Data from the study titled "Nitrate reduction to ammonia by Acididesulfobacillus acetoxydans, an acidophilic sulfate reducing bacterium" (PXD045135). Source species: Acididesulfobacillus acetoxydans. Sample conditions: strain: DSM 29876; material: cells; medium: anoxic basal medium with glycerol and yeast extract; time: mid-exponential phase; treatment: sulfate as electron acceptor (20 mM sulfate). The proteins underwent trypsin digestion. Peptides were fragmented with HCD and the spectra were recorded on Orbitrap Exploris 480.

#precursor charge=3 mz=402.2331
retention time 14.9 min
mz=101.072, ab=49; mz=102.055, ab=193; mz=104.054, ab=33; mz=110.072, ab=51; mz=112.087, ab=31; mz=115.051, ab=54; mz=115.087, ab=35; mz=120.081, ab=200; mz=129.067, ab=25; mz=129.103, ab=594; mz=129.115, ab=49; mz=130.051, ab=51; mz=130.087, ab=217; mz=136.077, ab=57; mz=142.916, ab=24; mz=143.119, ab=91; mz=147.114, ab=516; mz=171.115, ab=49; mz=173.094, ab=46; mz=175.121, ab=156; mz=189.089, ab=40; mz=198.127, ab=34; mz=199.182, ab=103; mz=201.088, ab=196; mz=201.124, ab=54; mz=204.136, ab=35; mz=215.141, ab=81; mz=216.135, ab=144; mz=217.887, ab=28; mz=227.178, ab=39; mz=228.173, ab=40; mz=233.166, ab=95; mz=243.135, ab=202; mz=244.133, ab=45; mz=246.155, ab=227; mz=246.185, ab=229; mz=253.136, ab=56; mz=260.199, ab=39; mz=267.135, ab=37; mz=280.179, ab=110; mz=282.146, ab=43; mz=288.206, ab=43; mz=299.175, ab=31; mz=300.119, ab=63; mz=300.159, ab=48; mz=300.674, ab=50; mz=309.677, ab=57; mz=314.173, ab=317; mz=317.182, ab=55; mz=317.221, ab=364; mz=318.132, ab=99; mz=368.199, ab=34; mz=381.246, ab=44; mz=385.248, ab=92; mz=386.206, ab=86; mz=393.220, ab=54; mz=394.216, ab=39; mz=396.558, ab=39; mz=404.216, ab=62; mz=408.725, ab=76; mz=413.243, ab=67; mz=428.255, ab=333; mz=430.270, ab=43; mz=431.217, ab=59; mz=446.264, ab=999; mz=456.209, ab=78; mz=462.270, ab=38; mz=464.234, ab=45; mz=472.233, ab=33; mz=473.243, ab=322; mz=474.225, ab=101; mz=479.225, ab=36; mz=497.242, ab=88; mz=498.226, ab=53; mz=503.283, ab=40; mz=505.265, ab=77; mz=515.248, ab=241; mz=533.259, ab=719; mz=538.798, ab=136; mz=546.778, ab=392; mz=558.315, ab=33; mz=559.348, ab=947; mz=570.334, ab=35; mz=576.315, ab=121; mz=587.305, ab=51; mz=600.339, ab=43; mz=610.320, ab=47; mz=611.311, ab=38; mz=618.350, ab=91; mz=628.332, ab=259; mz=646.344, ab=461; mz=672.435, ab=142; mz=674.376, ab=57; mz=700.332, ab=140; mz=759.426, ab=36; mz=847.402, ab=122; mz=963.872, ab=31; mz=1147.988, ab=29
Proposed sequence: SKTSEIIEAVK [99%]
Calculated mass: 1203.6711 Da
Bonds covered: 9 of 10
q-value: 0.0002
Species: Acididesulfobacillus acetoxydans
Observed mass: 1203.677 Da
Matched peaks: {"y4": 446.264, "y5": 559.348, "b5": 533.259, "y1-H2O": 129.103, "y1": 147.114, "b6": 646.344, "y3": 317.221, "y4-H2O": 428.255, "internal IEA": 314.173, "b6-H2O": 628.332, "b5-H2O": 515.248, "y2": 246.185, "y1-NH3": 130.087, "internal EI": 243.135, "internal EA": 201.088, "imm(E)": 102.055, "b2": 216.135, "y6": 672.435, "y5^2": 280.179, "internal II-CO": 199.182, "internal TSE": 318.132, "a6": 618.350, "internal AV-CO": 143.119, "b4-H2O": 386.206, "internal EI-CO": 215.141, "a5": 505.265, "internal IEAV": 413.243, "internal TSE-H2O": 300.119, "b4": 404.216, "internal TSEI": 431.217, "b3": 317.182, "internal AV": 171.115, "b3-NH3": 300.159, "internal EA-CO": 173.094, "y2-H2O": 228.173, "internal TS": 189.089, "parent-NH3^3": 396.558, "internal II": 227.178, "b5^2": 267.135, "b7": 759.426, "b2-H2O": 198.127, "b3-H2O": 299.175}